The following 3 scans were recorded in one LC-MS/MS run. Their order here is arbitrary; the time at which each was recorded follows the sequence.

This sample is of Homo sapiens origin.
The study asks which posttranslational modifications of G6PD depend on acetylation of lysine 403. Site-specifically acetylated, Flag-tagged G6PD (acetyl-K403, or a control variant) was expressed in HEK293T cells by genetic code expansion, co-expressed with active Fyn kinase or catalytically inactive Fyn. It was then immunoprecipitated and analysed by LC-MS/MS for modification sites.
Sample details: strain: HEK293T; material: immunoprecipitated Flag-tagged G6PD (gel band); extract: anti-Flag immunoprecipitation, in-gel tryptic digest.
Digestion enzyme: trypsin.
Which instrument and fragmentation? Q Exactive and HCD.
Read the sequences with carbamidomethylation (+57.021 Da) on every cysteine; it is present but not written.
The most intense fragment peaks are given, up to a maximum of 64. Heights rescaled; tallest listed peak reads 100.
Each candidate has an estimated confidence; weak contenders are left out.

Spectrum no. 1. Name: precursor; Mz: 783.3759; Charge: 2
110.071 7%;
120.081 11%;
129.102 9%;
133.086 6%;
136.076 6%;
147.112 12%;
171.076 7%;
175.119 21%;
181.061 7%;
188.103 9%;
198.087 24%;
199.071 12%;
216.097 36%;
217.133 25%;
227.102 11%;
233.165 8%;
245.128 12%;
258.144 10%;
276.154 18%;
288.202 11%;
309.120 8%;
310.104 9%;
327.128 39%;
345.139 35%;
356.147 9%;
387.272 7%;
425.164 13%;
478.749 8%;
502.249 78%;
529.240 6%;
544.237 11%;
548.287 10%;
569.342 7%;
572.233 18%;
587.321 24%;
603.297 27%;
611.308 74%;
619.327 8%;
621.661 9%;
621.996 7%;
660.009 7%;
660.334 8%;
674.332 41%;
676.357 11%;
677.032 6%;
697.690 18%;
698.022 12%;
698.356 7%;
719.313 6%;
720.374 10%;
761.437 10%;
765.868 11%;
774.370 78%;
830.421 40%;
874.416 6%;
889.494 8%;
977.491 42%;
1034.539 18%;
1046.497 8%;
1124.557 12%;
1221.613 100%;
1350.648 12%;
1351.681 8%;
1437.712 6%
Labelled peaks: 120.081 [F immonium], 129.102 [y1-H2O], 147.112 [y1], 188.103 [a2], 198.087 [b2-H2O], 199.071 [b2-NH3], 216.097 [b2], 217.133 [int(PF-CO)], 227.102 [int(EP)], 245.128 [int(PF)], 258.144 [y2-H2O], 276.154 [y2], 327.128 [b3-H2O], 345.139 [b3], 425.164 [b4-NH3], 502.249 [y4], 548.287 [int(PFFK[Formyl])], 572.233 [b5-NH3], 603.297 [y5], 611.308 [y10++], 674.332 [y6], 774.370 [p-H2O++], 830.421 [y7], 977.491 [y8], 1046.497 [b9-H2O], 1124.557 [y9], 1221.613 [y10], 1350.648 [y11]
Best hit: QSEPFFK[Formyl]ATPEEK
Conf.: 0.90
Recorded at 38.5 min

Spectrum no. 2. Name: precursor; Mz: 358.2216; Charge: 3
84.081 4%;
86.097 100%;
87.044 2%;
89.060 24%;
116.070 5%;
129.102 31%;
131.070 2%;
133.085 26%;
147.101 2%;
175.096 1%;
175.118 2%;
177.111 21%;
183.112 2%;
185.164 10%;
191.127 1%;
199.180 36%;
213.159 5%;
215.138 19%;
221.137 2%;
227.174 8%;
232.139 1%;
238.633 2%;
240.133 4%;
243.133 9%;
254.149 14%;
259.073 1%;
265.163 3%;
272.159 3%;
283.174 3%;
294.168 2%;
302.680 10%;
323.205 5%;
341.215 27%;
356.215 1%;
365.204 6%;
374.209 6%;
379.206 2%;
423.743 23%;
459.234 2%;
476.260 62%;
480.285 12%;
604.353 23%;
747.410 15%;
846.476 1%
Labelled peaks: 84.081 [K-NH3 immonium], 86.097 [L/I immonium], 175.118 [y1], 185.164 [int(IV-CO)], 199.180 [a2], 213.159 [int(IV)], 215.138 [int(VE[Methyl]-CO)], 227.174 [b2], 232.139 [y2], 238.633 [y4++], 243.133 [int(VE[Methyl])], 254.149 [int(E[Methyl]K-H2O)], 272.159 [int(E[Methyl]K)], 294.168 [y5-NH3++], 302.680 [y5++], 356.215 [int(IVE[Methyl])], 365.204 [y6-H2O++], 374.209 [y6++], 379.206 [y3], 423.743 [y7++], 459.234 [y4-NH3], 476.260 [y4], 480.285 [y8++], 604.353 [y5], 747.410 [y6], 846.476 [y7]
Best hit: IIVE[Methyl]KPFGR
Conf.: 0.90
Recorded at 36.3 min

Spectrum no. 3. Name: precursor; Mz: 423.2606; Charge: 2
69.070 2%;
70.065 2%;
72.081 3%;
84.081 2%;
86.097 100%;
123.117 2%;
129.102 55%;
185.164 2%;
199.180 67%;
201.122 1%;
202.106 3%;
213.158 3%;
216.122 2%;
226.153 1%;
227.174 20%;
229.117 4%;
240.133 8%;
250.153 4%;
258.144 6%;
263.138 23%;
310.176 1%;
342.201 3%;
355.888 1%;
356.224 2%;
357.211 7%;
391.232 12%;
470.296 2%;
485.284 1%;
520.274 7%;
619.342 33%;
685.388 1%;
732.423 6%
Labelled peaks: 70.065 [P immonium], 72.081 [V immonium], 84.081 [K-NH3 immonium], 86.097 [L/I immonium], 185.164 [int(IV-CO)], 199.180 [a2], 201.122 [int(VE-CO)], 213.158 [int(IV)], 226.153 [int(KP)], 227.174 [b2], 229.117 [int(VE)], 240.133 [int(EK-H2O)], 258.144 [int(EK)], 263.138 [y2], 310.176 [y5++], 342.201 [int(IVE)], 357.211 [int(VEK)], 391.232 [y3], 470.296 [int(IVEK)], 520.274 [y4], 619.342 [y5], 732.423 [y6]
Best hit: IIVEKPF
Conf.: 0.99
Recorded at 39.0 min